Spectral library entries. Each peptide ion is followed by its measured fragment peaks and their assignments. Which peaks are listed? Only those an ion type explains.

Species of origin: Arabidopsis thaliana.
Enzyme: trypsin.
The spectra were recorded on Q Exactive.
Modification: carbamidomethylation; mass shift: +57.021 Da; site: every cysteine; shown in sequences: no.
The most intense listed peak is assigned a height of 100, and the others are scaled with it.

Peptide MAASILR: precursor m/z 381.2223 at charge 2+
Mz 158.093, y 6, label y1-NH3
Mz 173.129, y 3, label int. SI-CO
Mz 175.120, y 34, label y1
Mz 201.125, y 7, label int. SI
Mz 246.129, y 7, label a3
Mz 271.177, y 16, label y2-NH3
Mz 274.124, y 7, label b3
Mz 288.205, y 9, label y2
Mz 343.146, y 12, label b4-H2O
Mz 361.156, y 8, label b4
Mz 401.290, y 8, label y3
Mz 488.322, y 100, label y4
How sure: strong, 85%